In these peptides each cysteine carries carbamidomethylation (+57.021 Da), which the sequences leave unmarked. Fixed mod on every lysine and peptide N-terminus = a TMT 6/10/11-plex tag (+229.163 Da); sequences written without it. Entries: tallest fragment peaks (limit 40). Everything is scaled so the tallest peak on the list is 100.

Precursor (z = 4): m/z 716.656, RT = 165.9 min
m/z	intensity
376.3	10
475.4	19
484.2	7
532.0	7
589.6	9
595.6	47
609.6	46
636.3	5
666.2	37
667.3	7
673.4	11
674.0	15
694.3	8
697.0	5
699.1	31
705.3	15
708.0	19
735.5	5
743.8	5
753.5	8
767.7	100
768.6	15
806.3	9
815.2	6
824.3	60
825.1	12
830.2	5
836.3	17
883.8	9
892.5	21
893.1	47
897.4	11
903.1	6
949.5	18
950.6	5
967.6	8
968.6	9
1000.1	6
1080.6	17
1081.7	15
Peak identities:
376.3: y1
636.3: y3
673.4: y9²⁺
767.7: y11²⁺
824.3: y12²⁺
892.5: y13²⁺
595.6: y13³⁺
753.5: b5
967.6: b7
1080.6: b8
609.6: b9²⁺
735.5: b5-H2O
666.2: b10²⁺ or b4
949.5: b7-H2O or y14²⁺
1081.7: b8 iso1
Sequences that fit: {"EPPLSLTIHLTSPVVREEMEK": "99%"}
Formula: C122[13C]8H217N29[15N]2O38S
Matched intensity: 57%
Residues the ladder does not order: E1-S5, L6-T7, T11-S12, P13-E18, M19-E20

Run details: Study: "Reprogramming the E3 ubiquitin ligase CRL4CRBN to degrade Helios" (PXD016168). The sample was prepared from Homo sapiens. Conditions of this sample: run type: fraction series; strain: Jurkat; material: cells; health: T-cell acute lymphoblastic leukemia cell line; time: 4 hours; tmt channels: vehicle (DMSO) x3, ALV1 1 µM, ALV2 1 µM; fraction: 7. The proteins were cleaved with trypsin. Data were collected with CID fragmentation on Orbitrap Fusion Lumos. Fragment tolerance: 0.5 m/z.